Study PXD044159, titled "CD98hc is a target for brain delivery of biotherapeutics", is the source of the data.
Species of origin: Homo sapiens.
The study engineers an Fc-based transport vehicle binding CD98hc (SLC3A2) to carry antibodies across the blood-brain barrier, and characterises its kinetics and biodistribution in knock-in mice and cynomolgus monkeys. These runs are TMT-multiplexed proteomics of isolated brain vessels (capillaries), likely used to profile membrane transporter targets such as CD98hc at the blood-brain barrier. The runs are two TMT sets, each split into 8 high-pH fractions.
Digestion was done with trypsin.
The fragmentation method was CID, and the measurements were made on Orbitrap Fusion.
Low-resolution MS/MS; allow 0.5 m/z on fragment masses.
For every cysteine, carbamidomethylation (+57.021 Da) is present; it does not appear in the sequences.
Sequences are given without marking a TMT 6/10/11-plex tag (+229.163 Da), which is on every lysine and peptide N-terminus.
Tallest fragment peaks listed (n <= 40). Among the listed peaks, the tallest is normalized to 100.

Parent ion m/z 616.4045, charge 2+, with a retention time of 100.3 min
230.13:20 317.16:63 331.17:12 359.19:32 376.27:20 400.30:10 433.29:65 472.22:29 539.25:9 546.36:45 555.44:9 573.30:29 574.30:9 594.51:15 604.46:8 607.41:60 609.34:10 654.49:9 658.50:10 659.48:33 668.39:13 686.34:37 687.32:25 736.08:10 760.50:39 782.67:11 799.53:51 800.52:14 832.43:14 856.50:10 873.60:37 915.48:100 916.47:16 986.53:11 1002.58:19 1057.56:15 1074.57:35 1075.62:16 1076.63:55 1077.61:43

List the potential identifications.
ELTLLGK
Estimated confidence: 0.99

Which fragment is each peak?
433.29 [y2]; 607.41 [parent-18^2]; 799.53 [b5]; 546.36 [y3]; 760.50 [y5]; 873.60 [y6]; 686.34 [b4]; 659.48 [y4]; 359.19 [b1]; 472.22 [b2]; 573.30 [b3]; 376.27 [y1]; 800.52 [b5 13C]; 668.39 [b4-18]; 331.17 [a1]; 856.50 [b6]; 555.44 [b3-18]; 574.30 [b3 13C]

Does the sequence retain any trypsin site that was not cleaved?
The peptide contains none.

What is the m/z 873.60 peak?
m/z 873.60 is due to y6, that is, the last 6 residues (LTLLGK), charge 1+.

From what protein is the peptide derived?
Transcription factor A, mitochondrial (TFAM, Q00059), residues 148 to 154.